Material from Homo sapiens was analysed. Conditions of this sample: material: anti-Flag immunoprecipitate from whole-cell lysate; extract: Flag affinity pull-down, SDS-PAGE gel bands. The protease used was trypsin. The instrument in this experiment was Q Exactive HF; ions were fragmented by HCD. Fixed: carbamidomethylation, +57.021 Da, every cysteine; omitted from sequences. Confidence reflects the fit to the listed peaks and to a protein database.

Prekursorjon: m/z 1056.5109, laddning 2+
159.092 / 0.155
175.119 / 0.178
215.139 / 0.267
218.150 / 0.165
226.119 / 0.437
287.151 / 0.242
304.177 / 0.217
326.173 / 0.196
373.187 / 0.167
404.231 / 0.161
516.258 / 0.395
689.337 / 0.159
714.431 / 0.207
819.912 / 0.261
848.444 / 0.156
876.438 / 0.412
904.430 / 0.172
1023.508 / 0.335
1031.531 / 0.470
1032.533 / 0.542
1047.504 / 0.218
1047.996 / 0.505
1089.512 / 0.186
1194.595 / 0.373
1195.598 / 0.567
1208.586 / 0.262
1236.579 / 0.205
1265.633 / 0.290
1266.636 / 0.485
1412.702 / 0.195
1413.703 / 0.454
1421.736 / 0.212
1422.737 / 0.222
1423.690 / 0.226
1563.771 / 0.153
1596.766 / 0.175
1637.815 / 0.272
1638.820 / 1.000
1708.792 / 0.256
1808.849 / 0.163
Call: FRPDNFVFGQSGAGNNWAK
Confidence: 90%
Alternative assignments: -
Chemical formula: C96H134N28O27; Theoretical neutral mass: 2110.9973 Da; Precursor error: +4.7 ppm; Bond coverage: 8 of 18; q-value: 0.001; Peptide ends: one end was not made by the enzyme; Residues the ladder does not order: F1-R2, P3-D4, N5-V7, G9-Q10, S11-A13, G14-N16, A18-K19
Ions assigned:
159.092 / 0.155 W immonium
175.119 / 0.178 ?
215.139 / 0.267 ?
218.150 / 0.165 y2
226.119 / 0.437 ?
287.151 / 0.242 b2-NH3
304.177 / 0.217 b2
326.173 / 0.196 ?
373.187 / 0.167 ?
404.231 / 0.161 y3
516.258 / 0.395 b4
689.337 / 0.159 y6
714.431 / 0.207 ?
819.912 / 0.261 ?
848.444 / 0.156 a7
876.438 / 0.412 b7
904.430 / 0.172 y9
1023.508 / 0.335 b8
1031.531 / 0.470 ?
1032.533 / 0.542 ?
1047.504 / 0.218 precursor-H2O^2+
1047.996 / 0.505 precursor-NH3^2+
1089.512 / 0.186 y11
1194.595 / 0.373 ?
1195.598 / 0.567 ?
1208.586 / 0.262 b10
1236.579 / 0.205 y12
1265.633 / 0.290 ?
1266.636 / 0.485 ?
1412.702 / 0.195 ?
1413.703 / 0.454 ?
1421.736 / 0.212 ?
1422.737 / 0.222 ?
1423.690 / 0.226 b13
1563.771 / 0.153 ?
1596.766 / 0.175 y15
1637.815 / 0.272 ?
1638.820 / 1.000 ?
1708.792 / 0.256 b16
1808.849 / 0.163 y17